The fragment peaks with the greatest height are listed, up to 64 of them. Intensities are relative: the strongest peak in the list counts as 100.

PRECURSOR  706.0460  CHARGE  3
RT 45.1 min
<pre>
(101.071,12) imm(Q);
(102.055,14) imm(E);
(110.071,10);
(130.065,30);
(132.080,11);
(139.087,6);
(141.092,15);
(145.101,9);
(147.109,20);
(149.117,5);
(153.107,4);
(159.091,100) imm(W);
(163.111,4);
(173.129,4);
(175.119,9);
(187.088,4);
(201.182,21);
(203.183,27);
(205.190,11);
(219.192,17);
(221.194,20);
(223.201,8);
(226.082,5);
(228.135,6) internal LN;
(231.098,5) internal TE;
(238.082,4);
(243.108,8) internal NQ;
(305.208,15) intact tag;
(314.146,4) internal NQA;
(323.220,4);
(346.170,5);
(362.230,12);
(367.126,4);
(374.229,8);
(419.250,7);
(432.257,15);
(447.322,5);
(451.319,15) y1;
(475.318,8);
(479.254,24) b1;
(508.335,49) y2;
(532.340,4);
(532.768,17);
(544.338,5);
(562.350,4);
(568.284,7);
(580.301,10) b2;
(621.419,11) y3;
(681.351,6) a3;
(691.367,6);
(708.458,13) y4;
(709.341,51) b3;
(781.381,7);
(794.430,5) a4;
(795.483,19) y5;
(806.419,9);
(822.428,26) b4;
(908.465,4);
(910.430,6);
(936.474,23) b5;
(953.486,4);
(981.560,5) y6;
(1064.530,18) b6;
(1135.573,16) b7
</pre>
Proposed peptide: [iTRAQ8plex]-C[Propionamide]TELNQAWSSLGK[iTRAQ8plex] (confidence 0.90)
Modified residues: an iTRAQ 8-plex tag on the N-terminus, propionamide on C1 and an iTRAQ 8-plex tag on K13 | Elemental formula: C78[13C]14H150N24[15N]2O28S | Precursor mass error: -3.9 ppm | Explained intensity: 54% | Backbone bonds with an ion: 12 of 12 | Measured neutral mass: 2115.116 Da

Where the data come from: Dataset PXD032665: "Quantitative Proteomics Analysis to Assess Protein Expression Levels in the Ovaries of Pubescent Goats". The sample derives from Capra hircus. Protein digestion was performed with trypsin. The data come from Q Exactive HF.